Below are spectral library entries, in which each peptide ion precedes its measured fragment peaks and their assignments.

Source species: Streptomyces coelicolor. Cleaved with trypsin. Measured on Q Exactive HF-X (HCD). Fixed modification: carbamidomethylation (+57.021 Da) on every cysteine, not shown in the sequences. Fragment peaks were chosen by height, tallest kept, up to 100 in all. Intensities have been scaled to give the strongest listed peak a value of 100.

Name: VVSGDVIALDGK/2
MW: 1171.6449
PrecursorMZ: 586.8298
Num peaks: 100
100.076 3
101.071 5
102.055 3
110.071 17
120.081 13
126.091 25
127.087 35
129.102 56 y1-H2O
129.113 3
130.065 13
130.086 10 y1-NH3
136.076 11
143.118 79
147.113 20 y1
158.093 3
159.091 22
169.097 5
171.113 32
171.149 100 a2
173.092 3
175.119 9
185.128 4
187.088 3
187.107 5 y2-NH3
188.140 6
199.144 37 b2
200.142 3
204.134 12 y2
210.700 2
214.119 6
218.150 18
228.135 2
234.145 6
242.113 4
242.186 3
251.102 2
254.149 3
260.088 8 int SGD
271.176 3
273.119 6
298.141 6
299.171 6
319.160 13 y3
325.187 4 b4-H2O
331.161 4
331.234 10
342.212 4
343.210 3
345.177 3
345.224 3
359.155 14 int VSGD
371.190 3
374.167 3
386.202 9
426.196 10
432.244 13 y4
434.224 5
444.246 4 y9++
444.319 13
458.229 4 b5
472.238 5
479.809 9
499.287 6
503.282 23 y5
515.286 3
525.264 9
539.308 3
540.277 3
543.277 11
556.253 3
556.348 2
557.400 4
558.406 6
564.865 6
595.323 4
604.327 6
605.342 2
616.366 14 y6
628.436 4
629.442 5
667.377 6
705.372 6
715.436 8 y7
742.481 5
743.485 14
766.445 5
806.426 10
812.504 3
829.514 17
830.517 42
887.486 8 y9
956.502 3 y10-H2O
958.613 10
974.514 56 y10
983.591 5
984.594 20
992.500 5
993.516 3
1001.620 6
1073.574 5 y11
Certainty: 99%

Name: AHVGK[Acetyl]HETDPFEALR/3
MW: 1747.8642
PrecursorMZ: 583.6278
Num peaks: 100
101.071 3
102.055 7 imm(E)
104.053 18
110.071 30 imm(H)
113.071 25
120.081 7 imm(F)
126.091 27 imm(K(ac)-NH3)
127.086 11
129.102 14
130.065 6
130.086 3
136.076 19
141.066 3
143.118 3 imm(K(ac))
147.112 5
152.071 5
156.077 5
157.118 3
157.133 100
158.092 8 y1-NH3
159.091 4
161.074 15
166.061 5
173.074 15
173.129 4
175.119 18 y1
178.049 5
181.109 7 a2
185.128 36
185.164 3
186.088 4
189.069 12
192.077 9
201.068 4
209.103 32 b2
211.039 3
215.139 3
223.107 13
232.140 20
243.134 3
244.165 6
251.102 10
261.155 4
265.081 5
269.124 6
288.101 4
292.137 7
308.170 9 b3
314.169 3 int EAL
318.178 10 y5++
322.685 5
327.203 3 int VGK[Acetyl]
336.682 5 b6++
340.160 5
359.239 5 y3
364.183 4
366.705 5 y6++
401.201 4 b7++
402.246 15
406.206 7
455.237 17
471.725 5
473.720 4
488.283 4 y4
494.235 4 int GK[Acetyl]HE
509.241 6 b9++
555.326 4
564.268 3
570.265 8
588.324 11
593.307 3
607.794 5 y10++
628.311 5
635.351 5 y5
641.302 6
647.312 6
683.337 4
703.406 7
721.356 4 y12++
722.355 5
732.404 36 y6
740.368 24
770.889 5 y13++
793.397 4
796.373 5
802.461 6
809.382 5
811.405 34
847.433 4 y7
853.393 33
876.484 4
915.554 4
942.449 12
948.480 8 y8
964.425 6
981.428 5
982.435 53
1013.483 8
1077.528 4 y9
1127.512 7
Certainty: 99%